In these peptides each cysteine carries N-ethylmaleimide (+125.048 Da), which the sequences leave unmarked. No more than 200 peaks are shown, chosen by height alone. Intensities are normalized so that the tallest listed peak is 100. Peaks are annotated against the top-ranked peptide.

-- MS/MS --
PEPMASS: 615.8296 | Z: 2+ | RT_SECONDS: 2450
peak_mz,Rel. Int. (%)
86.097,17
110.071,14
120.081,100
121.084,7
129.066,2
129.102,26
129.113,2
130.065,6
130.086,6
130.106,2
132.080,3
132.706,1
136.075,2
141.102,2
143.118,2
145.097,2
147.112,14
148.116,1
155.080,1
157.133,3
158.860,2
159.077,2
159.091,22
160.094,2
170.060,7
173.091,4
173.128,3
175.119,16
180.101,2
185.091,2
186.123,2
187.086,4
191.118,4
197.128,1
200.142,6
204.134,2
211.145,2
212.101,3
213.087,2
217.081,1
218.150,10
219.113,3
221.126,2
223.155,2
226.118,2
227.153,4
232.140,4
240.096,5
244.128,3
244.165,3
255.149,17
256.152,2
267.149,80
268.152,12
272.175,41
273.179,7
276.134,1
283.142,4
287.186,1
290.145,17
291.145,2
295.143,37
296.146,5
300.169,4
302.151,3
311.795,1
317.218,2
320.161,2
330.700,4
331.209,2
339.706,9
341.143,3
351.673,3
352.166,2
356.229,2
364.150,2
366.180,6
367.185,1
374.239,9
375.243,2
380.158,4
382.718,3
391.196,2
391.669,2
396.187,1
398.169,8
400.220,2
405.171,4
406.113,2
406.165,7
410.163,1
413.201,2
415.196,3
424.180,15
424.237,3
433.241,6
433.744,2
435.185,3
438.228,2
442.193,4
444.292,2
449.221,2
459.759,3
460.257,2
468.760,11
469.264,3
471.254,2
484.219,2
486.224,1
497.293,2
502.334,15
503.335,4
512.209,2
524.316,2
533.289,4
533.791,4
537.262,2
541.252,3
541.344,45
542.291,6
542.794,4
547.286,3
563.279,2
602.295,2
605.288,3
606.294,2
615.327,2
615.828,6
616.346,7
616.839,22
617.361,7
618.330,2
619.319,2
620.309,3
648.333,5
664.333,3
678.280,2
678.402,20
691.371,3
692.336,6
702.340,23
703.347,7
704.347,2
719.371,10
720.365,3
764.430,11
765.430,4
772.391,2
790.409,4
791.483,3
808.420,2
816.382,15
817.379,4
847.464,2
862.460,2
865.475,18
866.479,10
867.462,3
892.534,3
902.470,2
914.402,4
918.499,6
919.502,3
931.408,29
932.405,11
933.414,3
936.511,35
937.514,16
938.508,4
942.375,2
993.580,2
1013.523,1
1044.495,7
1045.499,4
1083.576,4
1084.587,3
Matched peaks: y1 +K 147.112; y2 +A 218.150; y3 +V 317.218; y4 +G 374.239; y5 +K 502.334; y7 +FD 764.430; y7++ 382.718; y8 +T 865.475; y8++ 433.241; y9 +A 936.511; y9++ 468.760; y10 +F 1083.576; y10++ 542.291; b2 +FF 295.143; b3 +A 366.180; y1-H2O 129.102; y1-NH3 130.086; y4-H2O 356.229; y8-H2O 847.464; y8-H2O++ 424.237; y9-H2O 918.499; y9-H2O++ 459.759; y10-H2O++ 533.289; b4-H2O 449.221; a2 267.149; parent++ 615.828; internal AT-CO 145.097; internal AT-H2O 155.080; internal AT 173.091; internal KG 186.123; internal FA-CO 191.118; internal FA 219.113; internal DK 244.128; internal FAT-H2O 302.151; internal FAT 320.161; internal TFD 364.150; internal FDK 391.196; internal DKGV 400.220; internal ATFD 435.185; immonium F 120.081; immonium F isotope 121.084; y1 isotope 148.116; a2 isotope 268.152; b2 isotope 296.146; b3 isotope 367.185; y4 isotope 375.243; y8++ isotope 433.744; y9-H2O++ isotope 460.257; y9++ isotope 469.264; y5 isotope 503.335; y10-H2O++ isotope 533.791; y10++ isotope 542.794; y7 isotope 765.430; y8 isotope 866.479; y9-H2O isotope 919.502; y9 isotope 937.514; y10 isotope 1084.587
Top hit: FFATFDKGVAK
Certainty: secure
Modifications: none | Elemental formula: C60H87N13O15 | Theoretical neutral mass: 1229.6445 Da | Intensity explained: 46% | Bond coverage: 9 of 10 | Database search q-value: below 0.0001 | Source protein: Calsequestrin-2 (Casq2, P51868) | Position in protein: 195-205 | Observed mass: 1229.645 Da
Likely interfering peptide: WIDNPTVDDR/2 at m/z 615.79, with y1 175.119; y2 290.145; b2 300.169; y3 405.171; b3 415.196; y5 605.288; y6 702.340; y7 816.382; y8 931.408; y9 1044.495

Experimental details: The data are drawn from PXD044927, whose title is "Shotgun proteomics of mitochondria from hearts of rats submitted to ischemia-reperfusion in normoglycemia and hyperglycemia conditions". The sample under study is from Rattus norvegicus. Study of how hyperglycemia affects heart sensitivity to ischemia-reperfusion. Isolated rat hearts were perfused ex vivo with normoglycemic or hyperglycemic Krebs-Henseleit buffer and submitted to ischemia-reperfusion, and cardiac mitochondria were analysed by label-free shotgun proteomics. Experimental condition: material: cardiac mitochondria; treatment: ex vivo ischemia-reperfusion; medium: hyperglycemic Krebs-Henseleit buffer. Proteolytic enzyme: trypsin. Spectra were acquired on Q Exactive HF.